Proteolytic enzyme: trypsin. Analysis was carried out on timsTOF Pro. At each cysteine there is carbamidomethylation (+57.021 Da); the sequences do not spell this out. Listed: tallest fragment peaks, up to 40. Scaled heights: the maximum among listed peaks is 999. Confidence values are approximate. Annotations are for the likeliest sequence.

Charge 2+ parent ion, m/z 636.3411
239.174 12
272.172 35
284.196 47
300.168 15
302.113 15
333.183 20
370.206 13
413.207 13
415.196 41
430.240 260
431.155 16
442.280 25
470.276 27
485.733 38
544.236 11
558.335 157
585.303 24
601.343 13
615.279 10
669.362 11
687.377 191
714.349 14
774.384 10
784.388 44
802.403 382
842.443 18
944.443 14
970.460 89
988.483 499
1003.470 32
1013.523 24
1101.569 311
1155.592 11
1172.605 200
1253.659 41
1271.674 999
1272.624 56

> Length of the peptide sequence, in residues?
It has 11 residues.

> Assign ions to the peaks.
- 430.240: y4
- 558.335: y5
- 687.377: y6
- 802.403: y7
- 988.483: y8
- 1101.569: y9
- 1172.605: y10
- 284.196: b3
- 470.276: b4
- 585.303: b5
- 714.349: b6
- 842.443: b7
- 669.362: y6-H2O
- 784.388: y7-H2O
- 442.280: a4
- 1271.674: precursor
- 300.168: int LW
- 302.113: int WD
- 415.196: int LWD
- 431.155: int WDE
- 544.236: int LWDE

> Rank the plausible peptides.
VALWDEKPASR 99%

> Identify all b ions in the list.
b3, b4, b5, b6 and b7.

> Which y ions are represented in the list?
y4, y5, y6, y7, y8, y9 and y10.

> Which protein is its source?
UDP-N-acetylmuramoylalanine--D-glutamate ligase (murD, B8H096), residues 35 to 45.